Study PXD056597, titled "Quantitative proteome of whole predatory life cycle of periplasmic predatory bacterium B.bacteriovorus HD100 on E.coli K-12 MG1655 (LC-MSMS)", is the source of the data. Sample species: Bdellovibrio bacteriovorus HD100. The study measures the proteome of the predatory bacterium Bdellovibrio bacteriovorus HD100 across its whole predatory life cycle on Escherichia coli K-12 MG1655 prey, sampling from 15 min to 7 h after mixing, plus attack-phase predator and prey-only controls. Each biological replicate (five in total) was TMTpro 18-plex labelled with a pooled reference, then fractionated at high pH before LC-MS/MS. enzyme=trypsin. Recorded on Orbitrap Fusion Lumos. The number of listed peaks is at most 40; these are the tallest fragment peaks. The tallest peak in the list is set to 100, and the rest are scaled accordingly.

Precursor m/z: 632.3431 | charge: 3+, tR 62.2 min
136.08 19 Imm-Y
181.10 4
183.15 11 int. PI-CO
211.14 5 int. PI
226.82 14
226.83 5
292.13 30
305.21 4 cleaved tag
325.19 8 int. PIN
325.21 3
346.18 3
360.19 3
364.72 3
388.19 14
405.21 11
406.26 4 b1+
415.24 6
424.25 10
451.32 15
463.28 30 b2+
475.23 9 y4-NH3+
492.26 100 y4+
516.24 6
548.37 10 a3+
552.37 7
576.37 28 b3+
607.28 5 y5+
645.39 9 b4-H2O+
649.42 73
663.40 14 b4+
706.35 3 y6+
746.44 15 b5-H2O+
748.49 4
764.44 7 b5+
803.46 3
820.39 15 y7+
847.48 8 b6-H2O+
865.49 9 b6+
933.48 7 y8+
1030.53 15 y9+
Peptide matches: {"(+304.21)-TGISTTPINVDPGYR": "firm"}
Calculated monoisotopic mass: 1894.0121 Da; Error: -2.4 ppm; Bond coverage: 11 of 14; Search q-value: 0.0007; Protein match: CUB domain-containing protein (Bd1247, Q6MNK4); Residues: 1405-1419; Organism: Bdellovibrio bacteriovorus; Neutral mass: 1894.007 Da